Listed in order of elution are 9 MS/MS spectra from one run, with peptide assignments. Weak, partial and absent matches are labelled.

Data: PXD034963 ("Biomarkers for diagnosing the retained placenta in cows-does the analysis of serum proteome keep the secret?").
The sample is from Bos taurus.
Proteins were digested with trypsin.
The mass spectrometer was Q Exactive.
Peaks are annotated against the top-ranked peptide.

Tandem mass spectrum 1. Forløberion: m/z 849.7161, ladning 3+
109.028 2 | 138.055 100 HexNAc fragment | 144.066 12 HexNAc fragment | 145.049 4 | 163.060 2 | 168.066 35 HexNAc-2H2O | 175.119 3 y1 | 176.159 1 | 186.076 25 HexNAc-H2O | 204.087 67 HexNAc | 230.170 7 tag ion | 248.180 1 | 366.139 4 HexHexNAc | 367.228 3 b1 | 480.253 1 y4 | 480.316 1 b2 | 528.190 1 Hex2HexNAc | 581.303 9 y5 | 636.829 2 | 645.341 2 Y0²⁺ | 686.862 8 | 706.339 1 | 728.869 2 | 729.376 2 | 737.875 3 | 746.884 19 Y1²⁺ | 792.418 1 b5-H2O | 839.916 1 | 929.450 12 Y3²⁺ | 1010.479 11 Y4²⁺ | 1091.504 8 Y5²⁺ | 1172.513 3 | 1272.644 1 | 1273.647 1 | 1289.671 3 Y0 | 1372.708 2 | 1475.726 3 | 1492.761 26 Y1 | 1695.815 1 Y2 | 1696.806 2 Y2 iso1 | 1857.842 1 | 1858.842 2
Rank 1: [TMT6plex]-HLN[Glycan:HexNAc3Hex4]DTFSAR
Assignment confidence: 90%
Share of listed intensity explained: 89%

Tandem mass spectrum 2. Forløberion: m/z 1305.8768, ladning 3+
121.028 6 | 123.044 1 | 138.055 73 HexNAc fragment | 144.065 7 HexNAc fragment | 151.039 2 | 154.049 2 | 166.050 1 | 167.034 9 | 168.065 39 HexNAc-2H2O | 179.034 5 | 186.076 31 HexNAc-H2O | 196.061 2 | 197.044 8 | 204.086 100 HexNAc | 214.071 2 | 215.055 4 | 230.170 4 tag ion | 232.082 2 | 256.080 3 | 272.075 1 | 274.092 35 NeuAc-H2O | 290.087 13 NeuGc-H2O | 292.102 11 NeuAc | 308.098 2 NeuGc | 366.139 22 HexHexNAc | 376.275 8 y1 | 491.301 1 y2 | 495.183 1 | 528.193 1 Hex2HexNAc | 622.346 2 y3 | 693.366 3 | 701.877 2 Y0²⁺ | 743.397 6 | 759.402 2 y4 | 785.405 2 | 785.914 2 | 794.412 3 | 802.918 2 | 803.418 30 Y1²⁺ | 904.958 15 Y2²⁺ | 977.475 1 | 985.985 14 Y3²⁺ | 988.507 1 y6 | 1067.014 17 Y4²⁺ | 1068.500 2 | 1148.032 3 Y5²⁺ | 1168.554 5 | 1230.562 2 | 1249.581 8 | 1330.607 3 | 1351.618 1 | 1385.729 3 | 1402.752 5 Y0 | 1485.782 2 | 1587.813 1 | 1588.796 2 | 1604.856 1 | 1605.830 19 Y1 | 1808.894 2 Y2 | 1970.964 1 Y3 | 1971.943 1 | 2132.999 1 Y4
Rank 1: [TMT6plex]-N[Glycan:HexNAc4Hex5NeuAc2NeuGc1]ATQHMDK[TMT6plex] selected as M+1
Assignment confidence: 90%
Share of listed intensity explained: 82%
Organism: Bos taurus

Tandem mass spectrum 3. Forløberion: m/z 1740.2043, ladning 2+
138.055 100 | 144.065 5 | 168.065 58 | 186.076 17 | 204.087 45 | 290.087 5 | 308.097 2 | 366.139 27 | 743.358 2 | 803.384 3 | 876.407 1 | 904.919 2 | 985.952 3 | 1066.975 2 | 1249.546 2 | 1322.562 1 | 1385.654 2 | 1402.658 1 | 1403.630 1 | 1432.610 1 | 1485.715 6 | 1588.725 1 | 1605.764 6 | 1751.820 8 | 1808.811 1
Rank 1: unknown

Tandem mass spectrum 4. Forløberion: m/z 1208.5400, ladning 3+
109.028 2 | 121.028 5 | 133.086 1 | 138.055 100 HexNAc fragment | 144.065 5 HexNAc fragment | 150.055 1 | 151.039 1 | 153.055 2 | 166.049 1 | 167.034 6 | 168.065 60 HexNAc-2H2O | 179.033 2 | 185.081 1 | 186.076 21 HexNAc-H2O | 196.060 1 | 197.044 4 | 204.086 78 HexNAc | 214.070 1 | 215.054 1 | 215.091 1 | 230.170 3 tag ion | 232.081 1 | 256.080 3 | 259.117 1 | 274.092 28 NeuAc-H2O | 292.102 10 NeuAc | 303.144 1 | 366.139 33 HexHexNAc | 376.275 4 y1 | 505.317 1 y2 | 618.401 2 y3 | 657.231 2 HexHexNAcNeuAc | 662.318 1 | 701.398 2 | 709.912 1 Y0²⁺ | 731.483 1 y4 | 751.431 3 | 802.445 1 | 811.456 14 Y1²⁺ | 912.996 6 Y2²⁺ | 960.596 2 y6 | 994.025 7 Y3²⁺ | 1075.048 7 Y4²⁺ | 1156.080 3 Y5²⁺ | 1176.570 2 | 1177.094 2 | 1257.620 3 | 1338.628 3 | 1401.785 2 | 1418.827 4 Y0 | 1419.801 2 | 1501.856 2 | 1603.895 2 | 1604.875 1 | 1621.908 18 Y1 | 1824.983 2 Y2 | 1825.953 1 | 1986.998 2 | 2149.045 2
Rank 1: [TMT6plex]-N[Glycan:HexNAc4Hex5NeuAc2]DTQILEK[TMT6plex]
Assignment confidence: 90%
Share of listed intensity explained: 86%

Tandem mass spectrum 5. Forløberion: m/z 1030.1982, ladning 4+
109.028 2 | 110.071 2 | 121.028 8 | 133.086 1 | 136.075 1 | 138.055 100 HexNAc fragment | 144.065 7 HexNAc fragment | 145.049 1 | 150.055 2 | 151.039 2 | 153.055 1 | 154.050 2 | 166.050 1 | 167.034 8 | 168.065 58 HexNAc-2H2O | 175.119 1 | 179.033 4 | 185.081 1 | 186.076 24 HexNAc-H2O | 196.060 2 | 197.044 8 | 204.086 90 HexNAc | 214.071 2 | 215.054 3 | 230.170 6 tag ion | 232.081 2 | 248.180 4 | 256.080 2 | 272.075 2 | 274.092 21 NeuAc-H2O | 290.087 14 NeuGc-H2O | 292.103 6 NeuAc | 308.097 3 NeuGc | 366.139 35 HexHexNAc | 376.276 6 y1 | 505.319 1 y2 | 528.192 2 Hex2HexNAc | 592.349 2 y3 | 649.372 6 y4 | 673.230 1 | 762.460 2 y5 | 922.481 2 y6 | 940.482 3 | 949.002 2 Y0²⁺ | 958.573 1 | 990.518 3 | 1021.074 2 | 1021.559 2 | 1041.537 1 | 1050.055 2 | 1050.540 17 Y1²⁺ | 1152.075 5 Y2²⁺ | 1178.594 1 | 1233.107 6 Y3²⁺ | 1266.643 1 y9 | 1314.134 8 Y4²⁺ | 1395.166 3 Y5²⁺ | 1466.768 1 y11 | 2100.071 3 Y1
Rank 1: [TMT6plex]-N[Glycan:HexNAc4Hex5NeuAc1NeuGc1]SSLC[Carbamidomethyl]ALC[Carbamidomethyl]IGSEK[TMT6plex]
Assignment confidence: 90%
Share of listed intensity explained: 85%
Organism: Bos taurus

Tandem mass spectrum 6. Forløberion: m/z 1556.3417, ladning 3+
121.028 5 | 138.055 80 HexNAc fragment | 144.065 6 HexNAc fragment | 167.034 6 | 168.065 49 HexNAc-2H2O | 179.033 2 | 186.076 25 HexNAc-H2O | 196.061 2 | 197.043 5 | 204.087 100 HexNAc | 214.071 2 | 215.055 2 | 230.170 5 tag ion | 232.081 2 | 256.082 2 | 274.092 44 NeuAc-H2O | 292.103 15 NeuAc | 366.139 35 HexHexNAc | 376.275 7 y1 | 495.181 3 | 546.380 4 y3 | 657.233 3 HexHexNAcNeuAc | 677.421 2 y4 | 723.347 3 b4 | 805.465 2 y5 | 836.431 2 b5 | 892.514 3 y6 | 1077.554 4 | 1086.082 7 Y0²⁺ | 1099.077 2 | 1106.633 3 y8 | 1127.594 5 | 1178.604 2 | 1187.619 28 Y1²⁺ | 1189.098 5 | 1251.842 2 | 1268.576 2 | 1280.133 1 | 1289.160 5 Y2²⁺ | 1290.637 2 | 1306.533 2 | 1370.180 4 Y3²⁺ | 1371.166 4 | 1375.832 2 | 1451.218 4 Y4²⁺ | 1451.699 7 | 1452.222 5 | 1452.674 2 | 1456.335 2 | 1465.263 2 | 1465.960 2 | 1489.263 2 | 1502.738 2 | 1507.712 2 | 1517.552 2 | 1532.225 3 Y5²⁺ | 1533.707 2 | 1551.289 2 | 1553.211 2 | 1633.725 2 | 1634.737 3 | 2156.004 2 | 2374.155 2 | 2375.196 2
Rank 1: [TMT6plex]-SNYELN[Glycan:HexNAc4Hex5NeuAc3]DTLSQMGIK[TMT6plex]
Assignment confidence: 90%
Share of listed intensity explained: 80%

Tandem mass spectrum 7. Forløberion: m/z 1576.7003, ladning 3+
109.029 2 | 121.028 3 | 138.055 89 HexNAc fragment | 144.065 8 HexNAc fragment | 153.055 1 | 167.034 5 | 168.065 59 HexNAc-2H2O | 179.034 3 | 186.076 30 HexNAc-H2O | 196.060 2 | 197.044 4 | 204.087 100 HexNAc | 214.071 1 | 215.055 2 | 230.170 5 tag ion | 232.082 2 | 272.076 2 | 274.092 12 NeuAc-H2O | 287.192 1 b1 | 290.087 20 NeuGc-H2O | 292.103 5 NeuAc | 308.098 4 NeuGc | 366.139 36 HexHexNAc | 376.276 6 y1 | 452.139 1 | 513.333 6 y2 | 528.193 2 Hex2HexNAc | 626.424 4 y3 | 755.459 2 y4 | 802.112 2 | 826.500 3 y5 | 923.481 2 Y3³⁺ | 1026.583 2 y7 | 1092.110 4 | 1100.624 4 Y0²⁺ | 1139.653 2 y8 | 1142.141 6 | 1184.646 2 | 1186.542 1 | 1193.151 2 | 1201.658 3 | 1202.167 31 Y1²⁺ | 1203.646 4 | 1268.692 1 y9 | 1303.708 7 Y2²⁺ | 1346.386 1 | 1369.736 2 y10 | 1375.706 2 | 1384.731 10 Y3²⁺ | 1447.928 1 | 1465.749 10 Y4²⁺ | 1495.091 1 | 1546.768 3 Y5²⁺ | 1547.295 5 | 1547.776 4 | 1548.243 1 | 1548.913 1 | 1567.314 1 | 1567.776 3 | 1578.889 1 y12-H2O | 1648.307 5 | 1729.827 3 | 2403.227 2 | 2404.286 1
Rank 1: [TMT6plex]-GLGFN[Glycan:HexNAc4Hex5NeuAc1NeuGc2]LTELAEAEIHK[TMT6plex]
Assignment confidence: 90%
Share of listed intensity explained: 85%
Organism: Bos taurus

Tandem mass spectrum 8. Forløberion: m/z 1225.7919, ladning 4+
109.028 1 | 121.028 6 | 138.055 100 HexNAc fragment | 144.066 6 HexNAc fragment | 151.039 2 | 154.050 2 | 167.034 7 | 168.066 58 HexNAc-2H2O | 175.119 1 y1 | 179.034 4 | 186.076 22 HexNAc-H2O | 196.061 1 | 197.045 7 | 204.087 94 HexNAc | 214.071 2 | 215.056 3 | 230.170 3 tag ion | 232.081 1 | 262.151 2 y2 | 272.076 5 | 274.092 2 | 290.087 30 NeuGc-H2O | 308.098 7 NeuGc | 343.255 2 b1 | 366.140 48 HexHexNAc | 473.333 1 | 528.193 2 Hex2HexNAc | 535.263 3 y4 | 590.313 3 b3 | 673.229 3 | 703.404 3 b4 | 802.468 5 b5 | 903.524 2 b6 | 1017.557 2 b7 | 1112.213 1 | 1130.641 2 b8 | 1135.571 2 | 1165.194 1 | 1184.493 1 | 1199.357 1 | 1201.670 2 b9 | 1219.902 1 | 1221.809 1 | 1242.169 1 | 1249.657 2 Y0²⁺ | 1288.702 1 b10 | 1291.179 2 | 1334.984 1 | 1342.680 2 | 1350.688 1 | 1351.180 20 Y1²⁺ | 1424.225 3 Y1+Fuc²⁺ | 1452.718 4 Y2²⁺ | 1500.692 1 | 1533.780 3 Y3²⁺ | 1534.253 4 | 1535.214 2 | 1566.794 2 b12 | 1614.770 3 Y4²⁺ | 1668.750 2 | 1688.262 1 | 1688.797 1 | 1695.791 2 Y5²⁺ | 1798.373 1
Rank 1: [TMT6plex]-LSC[Carbamidomethyl]LVTNLASYDGLN[Glycan:HexNAc4Hex7Fuc1NeuGc1]ISWSR selected as M+2
Assignment confidence: 90%
Share of listed intensity explained: 85%

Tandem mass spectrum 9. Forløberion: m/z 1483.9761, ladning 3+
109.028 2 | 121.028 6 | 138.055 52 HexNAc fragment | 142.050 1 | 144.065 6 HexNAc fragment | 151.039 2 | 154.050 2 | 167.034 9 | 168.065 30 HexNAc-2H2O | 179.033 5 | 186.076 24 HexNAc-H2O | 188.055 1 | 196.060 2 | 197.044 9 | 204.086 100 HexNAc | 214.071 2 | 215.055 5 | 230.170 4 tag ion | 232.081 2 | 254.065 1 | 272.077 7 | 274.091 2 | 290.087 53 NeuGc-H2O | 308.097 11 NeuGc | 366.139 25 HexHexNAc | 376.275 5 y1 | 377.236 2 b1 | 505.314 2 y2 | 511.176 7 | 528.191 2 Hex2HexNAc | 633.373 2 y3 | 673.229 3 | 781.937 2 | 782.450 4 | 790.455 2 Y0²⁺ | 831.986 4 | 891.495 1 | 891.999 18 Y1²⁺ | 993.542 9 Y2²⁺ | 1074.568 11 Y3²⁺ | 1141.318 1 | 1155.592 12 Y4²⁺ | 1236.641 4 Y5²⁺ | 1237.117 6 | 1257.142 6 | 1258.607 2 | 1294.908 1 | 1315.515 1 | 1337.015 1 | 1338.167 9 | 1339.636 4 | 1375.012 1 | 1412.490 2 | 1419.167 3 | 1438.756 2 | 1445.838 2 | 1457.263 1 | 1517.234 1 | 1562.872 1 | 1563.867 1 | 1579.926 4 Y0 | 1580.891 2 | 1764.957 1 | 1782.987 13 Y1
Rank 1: [TMT6plex]-FNLTEIQEK[TMT6plex], glycosylated (about 2868 Da of glycan, composition uncertain), taking the precursor as the M+2 isotope peak
Assignment confidence: 90%